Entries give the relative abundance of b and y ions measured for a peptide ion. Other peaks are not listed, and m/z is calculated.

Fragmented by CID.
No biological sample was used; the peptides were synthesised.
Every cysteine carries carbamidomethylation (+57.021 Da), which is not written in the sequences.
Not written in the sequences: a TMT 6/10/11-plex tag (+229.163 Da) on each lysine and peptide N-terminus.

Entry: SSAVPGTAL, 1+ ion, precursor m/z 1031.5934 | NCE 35
[
900.499:19 "b8"
829.462:15 "b7"
728.414:4 "b6"
671.393:2 "b5"
574.340:100 "b4"
557.329:2 "y6"
475.271:46 "b3"
458.261:7 "y5"
404.234:13 "b2"
317.202:3 "b1"
]

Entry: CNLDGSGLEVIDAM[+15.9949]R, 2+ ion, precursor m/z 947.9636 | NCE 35
[
1502.736:40 "b12"
1175.556:10 "b9"
1163.573:50 "y11"
732.355:100 "b4"
393.191:10 "y3"
]

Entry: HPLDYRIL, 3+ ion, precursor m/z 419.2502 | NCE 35
[
889.514:1 "y7"
792.461:6 "y6"
679.377:50 "y5"
564.350:19 "y4"
562.824:2 "b7++"
506.282:2 "b6++"
464.282:2 "b2"
445.261:100 "y7++"
401.287:4 "y3"
367.229:76 "b1"
346.700:17 "b4++"
340.192:2 "y5++"
289.187:7 "b3++"
232.645:3 "b2++"
184.118:3 "b1++"
]

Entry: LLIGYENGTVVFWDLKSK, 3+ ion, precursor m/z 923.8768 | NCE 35
[
1852.073:2 "y12"
1836.973:14 "b14"
1738.030:2 "y11"
1579.961:6 "y9"
1535.867:10 "b12"
1480.893:25 "y8"
1388.799:25 "b11"
1381.824:53 "y7"
1289.730:31 "b10"
1234.756:61 "y6"
1214.188:78 "y17++"
1197.677:31 "b17++"
1190.662:25 "b9"
1157.646:86 "y16++"
1154.161:67 "b16++"
1101.104:90 "y15++"
1089.614:8 "b8"
1072.593:37 "y14++"
1048.677:63 "y5"
1032.593:22 "b7"
991.062:43 "y13++"
933.650:47 "y4"
926.540:6 "y12++"
869.519:47 "y11++"
841.008:33 "y10++"
820.566:45 "y3"
790.484:53 "y9++"
789.507:57 "b5"
740.950:20 "y8++"
691.416:51 "y7++"
626.444:41 "b4"
617.882:27 "y6++"
569.422:69 "b3"
524.842:16 "y5++"
467.328:100 "y4++"
463.308:37 "y2"
456.338:71 "b2"
410.786:10 "y3++"
376.276:39 "y1"
343.254:53 "b1"
]